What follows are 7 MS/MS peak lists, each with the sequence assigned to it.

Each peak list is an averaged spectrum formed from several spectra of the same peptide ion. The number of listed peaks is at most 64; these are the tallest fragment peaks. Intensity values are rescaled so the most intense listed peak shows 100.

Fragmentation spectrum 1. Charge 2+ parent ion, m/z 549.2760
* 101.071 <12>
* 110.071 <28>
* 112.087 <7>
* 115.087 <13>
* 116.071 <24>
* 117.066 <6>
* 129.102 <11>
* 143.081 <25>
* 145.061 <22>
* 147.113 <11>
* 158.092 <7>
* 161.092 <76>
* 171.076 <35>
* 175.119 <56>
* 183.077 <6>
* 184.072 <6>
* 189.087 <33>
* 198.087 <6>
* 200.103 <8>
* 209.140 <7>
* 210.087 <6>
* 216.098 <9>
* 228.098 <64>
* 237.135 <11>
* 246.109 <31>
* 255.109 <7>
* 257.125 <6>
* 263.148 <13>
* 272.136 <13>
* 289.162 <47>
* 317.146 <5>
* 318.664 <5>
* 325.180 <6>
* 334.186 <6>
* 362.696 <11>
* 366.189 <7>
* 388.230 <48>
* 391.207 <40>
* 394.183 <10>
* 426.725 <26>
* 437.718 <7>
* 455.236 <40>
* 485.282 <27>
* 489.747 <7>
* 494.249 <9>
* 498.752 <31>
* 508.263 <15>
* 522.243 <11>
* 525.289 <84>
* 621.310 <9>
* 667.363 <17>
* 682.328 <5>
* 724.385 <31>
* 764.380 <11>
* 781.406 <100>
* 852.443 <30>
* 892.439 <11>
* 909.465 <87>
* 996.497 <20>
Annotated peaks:
175.119 → y1
289.162 → y2
388.230 → y3
525.289 → y4
667.363 → y5
334.186 → y5++
724.385 → y6
362.696 → y6++
781.406 → y7
391.207 → y7++
852.443 → y8
426.725 → y8++
909.465 → y9
455.236 → y9++
996.497 → y10
498.752 → y10++
189.087 → b2
246.109 → b3
317.146 → b4
158.092 → y1-NH3
272.136 → y2-NH3
508.263 → y4-NH3
764.380 → y7-NH3
892.439 → y9-NH3
489.747 → y10-H2O++
171.076 → b2-H2O
228.098 → b3-H2O
161.092 → a2
117.066 → internal SG-CO
145.061 → internal SG
198.087 → internal SGA-H2O
200.103 → internal GQ(me)
209.140 → internal HV-CO
216.098 → internal SGA
237.135 → internal HV
257.125 → internal GGQ(me)
394.183 → internal GGQ(me)H
110.071 → imm. H
112.087 → imm. R-NH3
Call: TSGAGGQ(me)HVNR
Match probability: 99%

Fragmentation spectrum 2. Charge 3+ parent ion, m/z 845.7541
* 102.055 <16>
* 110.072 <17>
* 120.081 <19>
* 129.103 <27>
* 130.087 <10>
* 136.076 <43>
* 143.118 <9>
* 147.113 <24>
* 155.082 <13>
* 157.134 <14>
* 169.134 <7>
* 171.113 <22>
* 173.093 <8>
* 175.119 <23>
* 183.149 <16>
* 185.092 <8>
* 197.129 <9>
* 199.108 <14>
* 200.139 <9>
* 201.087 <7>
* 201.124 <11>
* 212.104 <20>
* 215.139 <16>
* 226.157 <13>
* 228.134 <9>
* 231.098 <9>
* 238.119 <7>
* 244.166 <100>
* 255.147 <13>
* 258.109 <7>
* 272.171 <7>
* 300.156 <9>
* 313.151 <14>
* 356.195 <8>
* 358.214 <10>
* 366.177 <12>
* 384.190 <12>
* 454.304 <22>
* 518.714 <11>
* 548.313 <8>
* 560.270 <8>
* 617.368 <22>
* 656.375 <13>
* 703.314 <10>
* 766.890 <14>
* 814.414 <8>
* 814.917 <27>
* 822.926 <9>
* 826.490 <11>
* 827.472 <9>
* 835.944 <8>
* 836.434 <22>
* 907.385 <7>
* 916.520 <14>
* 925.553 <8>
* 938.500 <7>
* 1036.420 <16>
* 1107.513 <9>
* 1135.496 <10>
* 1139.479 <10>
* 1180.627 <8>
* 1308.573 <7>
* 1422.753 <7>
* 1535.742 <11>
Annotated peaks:
147.113 → y1
244.166 → y2
454.304 → y4
617.368 → y5
916.520 → y8
199.108 → b2
313.151 → b4
384.190 → b5
907.385 → b10
1036.420 → b11
1135.496 → b12
129.103 → y1-H2O
130.087 → y1-NH3
226.157 → y2-H2O
827.472 → y7-H2O
238.119 → b3-H2O
366.177 → b5-H2O
171.113 → a2
228.134 → a3
356.195 → a5
155.082 → internal PG
185.092 → internal PS
212.104 → internal PGG
300.156 → internal ALD
102.055 → imm. E
136.076 → imm. Y
Call: TPGGAPSTSEEVLEELALDYPLPK and a sodium ion in place of a proton (+21.982 Da), position not fixed by the fragments
Match probability: 90%

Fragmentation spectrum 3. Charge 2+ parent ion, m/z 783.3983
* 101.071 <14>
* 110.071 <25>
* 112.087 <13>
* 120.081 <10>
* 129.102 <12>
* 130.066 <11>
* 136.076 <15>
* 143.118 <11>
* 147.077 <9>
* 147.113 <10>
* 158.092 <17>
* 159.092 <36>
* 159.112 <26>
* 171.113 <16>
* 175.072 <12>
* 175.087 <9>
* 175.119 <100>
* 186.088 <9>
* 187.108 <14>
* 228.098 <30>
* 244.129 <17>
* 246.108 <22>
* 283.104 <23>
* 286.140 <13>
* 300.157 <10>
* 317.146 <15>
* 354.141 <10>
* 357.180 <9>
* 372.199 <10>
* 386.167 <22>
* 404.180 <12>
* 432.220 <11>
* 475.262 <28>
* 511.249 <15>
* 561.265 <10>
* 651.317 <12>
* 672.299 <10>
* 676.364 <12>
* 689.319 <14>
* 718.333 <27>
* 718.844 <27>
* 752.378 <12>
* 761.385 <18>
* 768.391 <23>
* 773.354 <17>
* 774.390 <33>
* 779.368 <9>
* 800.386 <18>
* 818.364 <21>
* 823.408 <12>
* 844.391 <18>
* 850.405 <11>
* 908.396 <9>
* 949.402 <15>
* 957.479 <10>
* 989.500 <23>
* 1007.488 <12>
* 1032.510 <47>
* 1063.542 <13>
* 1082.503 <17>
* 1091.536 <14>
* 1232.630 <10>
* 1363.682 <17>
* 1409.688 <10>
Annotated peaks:
175.119 → y1
475.262 → y4
175.072 → b2
246.108 → b3
317.146 → b4
404.180 → b5
1091.536 → b11
158.092 → y1-NH3
1032.510 → y9-NH3
1232.630 → y11-NH3
228.098 → b3-H2O
386.167 → b5-H2O
147.077 → a2
1063.542 → a11
774.390 → precursor-H2O++
101.071 → imm. Q
112.087 → imm. R-NH3
Call: SSAASIPLNVEAQTR and a sodium ion in place of a proton (+21.982 Da), position not fixed by the fragments
Match probability: 90%

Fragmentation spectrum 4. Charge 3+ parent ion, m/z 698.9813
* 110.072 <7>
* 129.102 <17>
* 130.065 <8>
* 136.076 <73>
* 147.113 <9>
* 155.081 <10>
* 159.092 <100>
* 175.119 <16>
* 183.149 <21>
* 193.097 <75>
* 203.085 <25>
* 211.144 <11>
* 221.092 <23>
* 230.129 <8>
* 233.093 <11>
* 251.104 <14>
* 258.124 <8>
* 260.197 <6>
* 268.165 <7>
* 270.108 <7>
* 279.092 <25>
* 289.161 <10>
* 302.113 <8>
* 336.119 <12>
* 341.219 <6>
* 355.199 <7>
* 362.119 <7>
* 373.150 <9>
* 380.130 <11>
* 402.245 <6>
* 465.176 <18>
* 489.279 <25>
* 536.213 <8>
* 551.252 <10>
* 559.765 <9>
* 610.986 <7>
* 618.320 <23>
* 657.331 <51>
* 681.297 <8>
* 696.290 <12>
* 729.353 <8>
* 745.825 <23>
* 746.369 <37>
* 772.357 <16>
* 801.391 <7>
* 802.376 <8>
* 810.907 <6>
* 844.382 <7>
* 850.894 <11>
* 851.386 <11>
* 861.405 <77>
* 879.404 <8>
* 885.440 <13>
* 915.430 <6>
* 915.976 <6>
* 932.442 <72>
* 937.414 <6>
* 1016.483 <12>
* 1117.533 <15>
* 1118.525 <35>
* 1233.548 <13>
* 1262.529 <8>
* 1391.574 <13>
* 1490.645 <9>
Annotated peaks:
147.113 → y1
260.197 → y2
801.391 → y7
221.092 → b2
336.119 → b3
129.102 → y1-H2O
193.097 → a2
268.165 → internal GPI
270.108 → internal DGP
110.072 → imm. H
136.076 → imm. Y
Call: GYDGPIVECEKCGSEMHLK
Match probability: 90%

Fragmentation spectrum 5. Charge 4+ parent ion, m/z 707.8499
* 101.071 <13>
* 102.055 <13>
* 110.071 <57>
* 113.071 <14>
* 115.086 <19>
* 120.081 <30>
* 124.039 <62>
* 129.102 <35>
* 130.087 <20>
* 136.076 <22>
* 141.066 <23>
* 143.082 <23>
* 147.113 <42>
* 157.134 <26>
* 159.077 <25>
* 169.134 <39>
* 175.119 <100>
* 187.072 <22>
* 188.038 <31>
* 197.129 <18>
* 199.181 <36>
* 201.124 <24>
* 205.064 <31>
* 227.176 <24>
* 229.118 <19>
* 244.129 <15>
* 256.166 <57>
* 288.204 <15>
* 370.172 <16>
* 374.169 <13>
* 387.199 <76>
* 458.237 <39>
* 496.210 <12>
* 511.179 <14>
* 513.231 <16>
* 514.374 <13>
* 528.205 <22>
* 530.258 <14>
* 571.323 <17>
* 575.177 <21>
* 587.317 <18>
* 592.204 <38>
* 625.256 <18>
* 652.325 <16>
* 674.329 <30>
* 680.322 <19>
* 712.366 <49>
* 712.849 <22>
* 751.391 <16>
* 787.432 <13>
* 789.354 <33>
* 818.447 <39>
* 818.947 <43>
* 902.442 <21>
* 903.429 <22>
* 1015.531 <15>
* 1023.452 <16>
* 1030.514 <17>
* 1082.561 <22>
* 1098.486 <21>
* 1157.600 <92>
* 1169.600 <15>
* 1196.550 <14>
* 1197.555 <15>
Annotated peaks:
175.119 → y1
387.199 → y3
458.237 → y4
571.323 → y5
674.329 → y6
789.354 → y7
902.442 → y8
1015.531 → y9
1157.600 → y11
370.172 → y3-NH3
256.166 → internal AAL
374.169 → internal TGNT
101.071 → imm. Q
Call: SNPVTGNTC(cam)DNVKQRAALIDCLAPDR
Match probability: 90%

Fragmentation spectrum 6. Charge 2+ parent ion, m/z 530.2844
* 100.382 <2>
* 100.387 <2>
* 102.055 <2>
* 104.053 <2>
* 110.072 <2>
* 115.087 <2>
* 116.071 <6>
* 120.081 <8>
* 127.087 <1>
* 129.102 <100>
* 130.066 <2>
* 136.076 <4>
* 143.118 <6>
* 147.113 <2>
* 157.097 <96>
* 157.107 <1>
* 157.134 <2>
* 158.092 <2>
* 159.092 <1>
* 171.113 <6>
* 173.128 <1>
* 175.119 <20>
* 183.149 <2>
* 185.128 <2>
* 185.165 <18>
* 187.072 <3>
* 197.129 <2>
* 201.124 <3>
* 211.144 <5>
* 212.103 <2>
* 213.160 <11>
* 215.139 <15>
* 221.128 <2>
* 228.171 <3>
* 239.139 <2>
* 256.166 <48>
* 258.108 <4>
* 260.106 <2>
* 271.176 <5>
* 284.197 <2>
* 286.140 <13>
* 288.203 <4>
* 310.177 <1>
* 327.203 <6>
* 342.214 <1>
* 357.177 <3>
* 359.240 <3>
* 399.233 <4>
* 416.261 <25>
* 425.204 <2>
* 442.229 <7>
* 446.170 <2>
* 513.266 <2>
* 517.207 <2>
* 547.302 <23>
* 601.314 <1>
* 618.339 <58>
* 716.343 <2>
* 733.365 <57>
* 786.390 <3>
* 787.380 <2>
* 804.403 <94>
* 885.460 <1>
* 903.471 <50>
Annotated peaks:
175.119 → y1
288.203 → y2
359.240 → y3
416.261 → y4
547.302 → y5
618.339 → y6
733.365 → y7
804.403 → y8
903.471 → y9
157.097 → b1
256.166 → b2
327.203 → b3
442.229 → b4
513.266 → b5
157.107 → y1-H2O
158.092 → y1-NH3
271.176 → y2-NH3
342.214 → y3-NH3
399.233 → y4-NH3
601.314 → y6-NH3
716.343 → y7-NH3
786.390 → y8-H2O
787.380 → y8-NH3
129.102 → a1
228.171 → a2
143.118 → internal VA-CO
157.134 → internal AL-CO
171.113 → internal VA
185.128 → internal AL
187.072 → internal AD
258.108 → internal ADA
260.106 → internal AMG
286.140 → internal VAD
357.177 → internal VADA
104.053 → imm. M
Call: (carb)-IVADAMGALR
Match probability: 99%

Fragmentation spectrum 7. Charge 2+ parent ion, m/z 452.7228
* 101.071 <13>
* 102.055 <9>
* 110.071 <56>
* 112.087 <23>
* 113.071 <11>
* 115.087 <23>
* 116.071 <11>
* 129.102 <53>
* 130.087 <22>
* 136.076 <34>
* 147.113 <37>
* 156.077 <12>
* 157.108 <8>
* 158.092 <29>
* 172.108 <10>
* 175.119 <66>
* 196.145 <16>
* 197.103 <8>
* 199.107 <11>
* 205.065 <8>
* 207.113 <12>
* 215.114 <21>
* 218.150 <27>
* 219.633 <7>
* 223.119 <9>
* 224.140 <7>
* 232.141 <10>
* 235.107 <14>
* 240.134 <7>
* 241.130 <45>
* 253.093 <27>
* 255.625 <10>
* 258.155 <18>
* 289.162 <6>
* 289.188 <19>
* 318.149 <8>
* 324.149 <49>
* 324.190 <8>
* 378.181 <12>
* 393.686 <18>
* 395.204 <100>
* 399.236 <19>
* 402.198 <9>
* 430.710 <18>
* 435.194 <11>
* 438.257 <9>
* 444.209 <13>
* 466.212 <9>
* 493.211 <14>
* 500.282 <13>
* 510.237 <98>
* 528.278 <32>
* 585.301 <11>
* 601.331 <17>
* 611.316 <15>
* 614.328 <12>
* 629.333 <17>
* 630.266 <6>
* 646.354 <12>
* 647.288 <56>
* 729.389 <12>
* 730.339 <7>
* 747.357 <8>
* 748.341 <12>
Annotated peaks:
175.119 → y1
232.141 → y2
647.288 → y5
324.149 → y5++
402.198 → y6++
258.155 → b2
510.237 → b4
255.625 → b4++
157.108 → y1-H2O
158.092 → y1-NH3
215.114 → y2-NH3
630.266 → y5-NH3
393.686 → y6-NH3++
241.130 → b2-NH3
493.211 → b4-NH3
444.209 → precursor-NH3++
253.093 → internal HD
110.071 → imm. H
112.087 → imm. R-NH3
136.076 → imm. Y
Call: TRHDYGR
Match probability: 99%

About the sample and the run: Species: Escherichia coli. Fragmentation was carried out by HCD.